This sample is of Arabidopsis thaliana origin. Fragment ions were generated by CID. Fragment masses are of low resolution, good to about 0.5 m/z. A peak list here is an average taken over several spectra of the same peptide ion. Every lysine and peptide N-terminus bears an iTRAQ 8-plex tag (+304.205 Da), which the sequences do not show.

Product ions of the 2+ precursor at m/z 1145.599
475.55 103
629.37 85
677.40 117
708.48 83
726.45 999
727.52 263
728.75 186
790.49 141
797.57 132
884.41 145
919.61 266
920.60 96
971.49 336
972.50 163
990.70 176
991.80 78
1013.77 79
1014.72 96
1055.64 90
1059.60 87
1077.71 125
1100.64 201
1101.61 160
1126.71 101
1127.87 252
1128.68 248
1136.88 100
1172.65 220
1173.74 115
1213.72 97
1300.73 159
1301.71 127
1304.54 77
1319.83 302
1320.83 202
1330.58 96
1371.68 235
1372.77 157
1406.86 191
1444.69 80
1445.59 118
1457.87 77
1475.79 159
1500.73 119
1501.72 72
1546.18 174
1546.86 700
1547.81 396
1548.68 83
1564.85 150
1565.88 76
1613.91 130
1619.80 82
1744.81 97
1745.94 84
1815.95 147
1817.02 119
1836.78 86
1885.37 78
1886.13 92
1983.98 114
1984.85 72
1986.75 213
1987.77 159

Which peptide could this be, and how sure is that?
GIAMLEASLESSAPPLEDR [confident]

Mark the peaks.
726.45  y6
1546.86  b13-H2O
1547.81  b13-H2O iso1
971.49  y9
1319.83  b10
919.61  b6
727.52  y6 iso1
1371.68  y13
1172.65  b9-H2O
1320.83  b10 iso1
1100.64  y10
1406.86  b11
990.70  b7
972.50  y9 iso1
1101.61  y10 iso1
1475.79  b12-H2O
1300.73  y12
1372.77  y13 iso1
1564.85  b13
1815.95  y17
884.41  y8
790.49  b5
797.57  y7
1613.91  y15
1301.71  y12 iso1
1077.71  b8
1817.02  y17 iso1
1500.73  y14
677.40  b4
1173.74  b9-H2O iso1
475.55  b2
1136.88  precursor-H2O++
1744.81  y16
1213.72  y11
920.60  b6 iso1
1059.60  b8-H2O
629.37  y5
1745.94  y16 iso1
708.48  y6-H2O
991.80  b7 iso1
1565.88  b13 iso1
1501.72  y14 iso1